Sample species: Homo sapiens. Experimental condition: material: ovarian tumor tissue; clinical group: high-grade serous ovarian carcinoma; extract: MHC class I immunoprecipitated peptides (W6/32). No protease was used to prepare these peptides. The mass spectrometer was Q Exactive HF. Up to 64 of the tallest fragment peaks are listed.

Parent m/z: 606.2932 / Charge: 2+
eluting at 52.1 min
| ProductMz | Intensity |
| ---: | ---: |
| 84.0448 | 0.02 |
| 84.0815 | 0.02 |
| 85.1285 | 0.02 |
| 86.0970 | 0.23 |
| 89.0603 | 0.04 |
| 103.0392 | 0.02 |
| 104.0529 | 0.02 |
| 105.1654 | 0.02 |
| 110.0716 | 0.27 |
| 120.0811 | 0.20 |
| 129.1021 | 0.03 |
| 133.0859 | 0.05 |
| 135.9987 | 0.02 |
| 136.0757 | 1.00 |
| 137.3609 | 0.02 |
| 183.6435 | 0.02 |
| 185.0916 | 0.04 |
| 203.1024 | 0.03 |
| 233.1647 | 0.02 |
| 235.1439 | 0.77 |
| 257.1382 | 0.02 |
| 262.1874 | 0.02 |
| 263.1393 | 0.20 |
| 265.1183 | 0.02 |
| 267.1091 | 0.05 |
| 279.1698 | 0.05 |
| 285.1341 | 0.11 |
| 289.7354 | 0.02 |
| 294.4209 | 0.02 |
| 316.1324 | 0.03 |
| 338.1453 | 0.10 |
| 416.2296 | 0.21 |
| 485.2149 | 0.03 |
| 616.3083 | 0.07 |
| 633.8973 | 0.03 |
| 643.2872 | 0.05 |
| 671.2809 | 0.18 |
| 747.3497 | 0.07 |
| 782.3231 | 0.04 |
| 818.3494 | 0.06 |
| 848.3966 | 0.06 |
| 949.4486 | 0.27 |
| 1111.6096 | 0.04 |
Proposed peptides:
1. VYTTMAEHFL [99%]
Calculated monoisotopic mass: 1210.5692 Da
Mass error: +2.1 ppm
Intensity explained: 83%
Bonds covered: 6 of 9
Source protein: Tetraspanin-1 (TSPAN1, O60635)
Position in protein: 109-118
Organism: Homo sapiens
Measured neutral mass: 1210.572 Da
Fragment matches:
279.1698  y2
416.2296  y3
616.3083  y5
747.3497  y6
848.3966  y7
949.4486  y8
263.1393  b2
235.1439  a2
185.0916  internal TT-H2O
203.1024  internal TT
257.1382  internal HF-CO
265.1183  internal YT
267.1091  internal EH
285.1341  internal HF
338.1453  internal AEH
485.2149  internal AEHF
84.0448  E-H2O immonium
86.0970  L/I immonium
104.0529  M immonium
110.0716  H immonium
120.0811  F immonium
136.0757  Y immonium